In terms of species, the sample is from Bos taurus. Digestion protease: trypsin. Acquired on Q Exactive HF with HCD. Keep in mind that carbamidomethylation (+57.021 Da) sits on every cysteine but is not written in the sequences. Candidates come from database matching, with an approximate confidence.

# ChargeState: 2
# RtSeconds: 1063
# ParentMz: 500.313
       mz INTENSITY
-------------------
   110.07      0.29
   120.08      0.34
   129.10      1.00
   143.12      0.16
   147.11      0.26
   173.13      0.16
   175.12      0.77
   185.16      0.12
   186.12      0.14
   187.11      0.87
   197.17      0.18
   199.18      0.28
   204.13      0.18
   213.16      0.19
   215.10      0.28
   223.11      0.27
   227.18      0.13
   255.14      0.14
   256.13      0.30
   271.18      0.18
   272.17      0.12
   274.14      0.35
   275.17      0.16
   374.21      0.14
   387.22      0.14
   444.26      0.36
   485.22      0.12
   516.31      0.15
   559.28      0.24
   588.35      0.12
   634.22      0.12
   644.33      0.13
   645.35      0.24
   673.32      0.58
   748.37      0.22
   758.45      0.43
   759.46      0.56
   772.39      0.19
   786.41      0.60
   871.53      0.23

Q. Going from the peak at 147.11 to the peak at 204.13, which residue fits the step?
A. That is a gap of 57.02, so it matches glycine (G) (residue mass 57.02).

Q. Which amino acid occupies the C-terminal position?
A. K, that is, lysine.

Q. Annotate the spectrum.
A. y1 +K (147.11), y2 +G (204.13), y3 +A (275.17), y5 +LQ (516.31), y6 +E (645.35), y7 +I (758.45), y8 +L (871.53), y1-H2O (129.10), y2-H2O (186.12), y2-NH3 (187.11)

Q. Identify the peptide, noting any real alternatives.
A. KLIELQAGK
Confidence in the match: 0.99

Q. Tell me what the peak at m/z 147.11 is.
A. The m/z 147.11 peak is y1, meaning the last residue (K), charge 1+.

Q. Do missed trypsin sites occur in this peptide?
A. 1, namely after K1.